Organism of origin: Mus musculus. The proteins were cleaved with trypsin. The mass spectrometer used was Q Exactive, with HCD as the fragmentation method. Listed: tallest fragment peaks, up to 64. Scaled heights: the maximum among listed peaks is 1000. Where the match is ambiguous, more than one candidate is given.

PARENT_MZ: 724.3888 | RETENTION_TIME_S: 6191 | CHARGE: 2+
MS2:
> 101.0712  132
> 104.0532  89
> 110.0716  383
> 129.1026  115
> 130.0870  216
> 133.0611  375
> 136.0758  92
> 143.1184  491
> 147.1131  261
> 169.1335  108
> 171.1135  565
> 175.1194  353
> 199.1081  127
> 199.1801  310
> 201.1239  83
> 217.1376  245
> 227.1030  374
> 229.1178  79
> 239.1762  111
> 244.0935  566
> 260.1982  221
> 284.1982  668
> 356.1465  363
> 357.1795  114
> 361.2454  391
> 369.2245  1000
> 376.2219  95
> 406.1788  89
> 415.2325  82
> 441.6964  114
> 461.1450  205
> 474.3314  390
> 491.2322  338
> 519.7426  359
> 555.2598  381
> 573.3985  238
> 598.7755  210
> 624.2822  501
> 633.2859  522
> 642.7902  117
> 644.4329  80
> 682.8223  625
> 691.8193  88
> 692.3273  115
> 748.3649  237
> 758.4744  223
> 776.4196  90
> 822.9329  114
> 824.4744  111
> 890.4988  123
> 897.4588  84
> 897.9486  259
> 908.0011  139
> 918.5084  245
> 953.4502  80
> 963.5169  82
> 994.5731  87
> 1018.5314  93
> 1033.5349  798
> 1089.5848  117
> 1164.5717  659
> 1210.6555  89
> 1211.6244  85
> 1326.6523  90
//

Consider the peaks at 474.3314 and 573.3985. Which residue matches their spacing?
Measured gap 99.0671 versus residue mass 99.0684: a match to valine (V).

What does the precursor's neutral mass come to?
1446.763 Da, found by subtracting 1.00728 from the m/z and multiplying the difference by 2.

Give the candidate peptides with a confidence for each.
GLLMDC(+57.02)NAVLTLK
Confidence: firm

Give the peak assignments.
104.05 immonium M
129.10 y1-H2O
130.09 y1-NH3
143.12 a2
147.11 y1
171.11 b2
260.20 y2
284.20 b3
361.25 y3
415.23 b4
461.15 internal DC(+57.02)NA
474.33 y4
573.40 y5
644.43 y6
758.47 y7
918.51 y8
1033.53 y9
1164.57 y10

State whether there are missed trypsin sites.
It has none.

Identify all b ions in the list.
b2, b3 and b4.

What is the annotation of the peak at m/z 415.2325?
You are looking at b4 at m/z 415.2325, which corresponds to the first 4 residues (GLLM), charge 1+.

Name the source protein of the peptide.
ELMO domain-containing protein 2 (Elmod2, Q8BGF6), residues 280 to 292.